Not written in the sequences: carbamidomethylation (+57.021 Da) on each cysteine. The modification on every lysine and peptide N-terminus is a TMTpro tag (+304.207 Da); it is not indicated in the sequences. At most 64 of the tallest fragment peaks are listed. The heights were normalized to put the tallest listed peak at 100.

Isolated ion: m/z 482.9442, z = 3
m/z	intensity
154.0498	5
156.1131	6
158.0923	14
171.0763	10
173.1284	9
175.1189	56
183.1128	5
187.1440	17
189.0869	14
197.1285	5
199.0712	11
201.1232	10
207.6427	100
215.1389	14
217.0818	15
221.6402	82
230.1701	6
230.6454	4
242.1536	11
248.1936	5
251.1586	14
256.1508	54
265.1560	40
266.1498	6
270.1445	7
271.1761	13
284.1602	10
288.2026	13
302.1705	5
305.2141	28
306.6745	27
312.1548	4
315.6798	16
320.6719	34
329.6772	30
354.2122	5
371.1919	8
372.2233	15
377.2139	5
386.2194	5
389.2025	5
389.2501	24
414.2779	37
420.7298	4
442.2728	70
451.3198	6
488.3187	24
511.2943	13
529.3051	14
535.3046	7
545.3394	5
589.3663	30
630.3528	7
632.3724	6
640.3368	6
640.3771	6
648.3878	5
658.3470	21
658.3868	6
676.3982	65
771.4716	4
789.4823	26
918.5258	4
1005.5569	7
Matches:
  HSELSTVTLR (almost certain, 99%)
Modified residues: only the fixed ones
Elemental formula: C56[13C]7H108N16[15N]2O20
Monoisotopic mass: 1445.8163 Da
Precursor mass error: -3.8 ppm
Bond coverage: 9 of 9
Order not fixed by the main ion series: none
Fragment matches: 175.1189 y1; 288.2026 y2; 389.2501 y3; 488.3187 y4; 589.3663 y5; 676.3982 y6; 789.4823 y7; 918.5258 y8; 1005.5569 y9; 442.2728 b1; 221.6402 b1++; 529.3051 b2; 265.1560 b2++; 658.3470 b3; 329.6772 b3++; 386.2194 b4++; 158.0923 y1-NH3; 271.1761 y2-NH3; 372.2233 y3-NH3; 658.3868 y6-H2O; 771.4716 y7-H2O; 511.2943 b2-H2O; 256.1508 b2-H2O++; 640.3368 b3-H2O; 320.6719 b3-H2O++; 377.2139 b4-H2O++; 420.7298 b5-H2O++; 414.2779 a1; 630.3528 a3; 171.0763 int ST-H2O; 173.1284 int LS-CO; 183.1128 int LS-H2O; 187.1440 int TL-CO; 189.0869 int ST; 197.1285 int TL-H2O; 199.0712 int SE-H2O; 201.1232 int LS; 215.1389 int TL; 217.0818 int SE; 284.1602 int LST-H2O; 302.1705 int LST; 389.2025 int STVT; 305.2141 tag ion

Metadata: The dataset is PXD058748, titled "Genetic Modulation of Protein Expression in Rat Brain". Sample from Rattus norvegicus. Sample conditions: material: whole brain. Digestion was done with trypsin. Fragmentation: HCD; instrument: Orbitrap Fusion.